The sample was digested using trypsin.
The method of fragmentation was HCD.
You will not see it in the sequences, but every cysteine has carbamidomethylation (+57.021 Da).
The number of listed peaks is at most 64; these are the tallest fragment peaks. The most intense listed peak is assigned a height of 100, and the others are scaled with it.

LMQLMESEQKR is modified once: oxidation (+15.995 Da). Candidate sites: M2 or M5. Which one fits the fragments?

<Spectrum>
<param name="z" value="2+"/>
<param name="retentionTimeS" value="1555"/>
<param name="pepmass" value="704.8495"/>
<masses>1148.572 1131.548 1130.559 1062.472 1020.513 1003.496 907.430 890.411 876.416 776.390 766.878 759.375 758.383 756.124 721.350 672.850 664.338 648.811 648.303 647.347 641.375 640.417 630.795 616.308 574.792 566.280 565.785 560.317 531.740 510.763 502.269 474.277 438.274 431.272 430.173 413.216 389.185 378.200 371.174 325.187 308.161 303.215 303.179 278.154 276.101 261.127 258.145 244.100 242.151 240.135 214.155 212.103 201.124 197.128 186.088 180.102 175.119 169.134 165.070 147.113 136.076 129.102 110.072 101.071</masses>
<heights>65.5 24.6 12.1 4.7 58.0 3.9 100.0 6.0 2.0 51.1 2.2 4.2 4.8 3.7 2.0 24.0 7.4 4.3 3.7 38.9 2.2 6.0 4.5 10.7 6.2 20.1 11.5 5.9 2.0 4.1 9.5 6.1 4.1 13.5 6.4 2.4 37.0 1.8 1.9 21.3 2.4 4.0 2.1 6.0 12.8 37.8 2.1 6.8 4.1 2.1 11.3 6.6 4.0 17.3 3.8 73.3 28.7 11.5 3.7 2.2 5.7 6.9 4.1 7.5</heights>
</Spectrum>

The fragment evidence, y7 at 907.430, y8 at 1020.513 and y9 at 1148.572, agrees with M2 but not with M5. The answer is M2, corresponding to LM(ox)QLMESEQKR.

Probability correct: 0.99
Assignments:
101.071,Q immonium
175.119,y1
197.128,b2-CH4SO
214.155,int(QL-CO)
242.151,int(QL)
261.127,b2
276.101,int(M(ox)Q)
303.215,y2
325.187,b3-CH4SO
371.174,b3-H2O
389.185,b3
431.272,y3
438.274,b4-CH4SO
474.277,a4
502.269,b4
510.763,y8 2+
560.317,y4
565.785,y9-H2O 2+
566.280,y9-NH3 2+
574.792,y9 2+
616.308,y10-CH4SO 2+
647.347,y5
648.303,y10 2+
672.850,parent-CH4SO 2+
758.383,y6-H2O
776.390,y6
890.411,y7-NH3
907.430,y7
1003.496,y8-NH3
1020.513,y8
1130.559,y9-H2O
1131.548,y9-NH3
1148.572,y9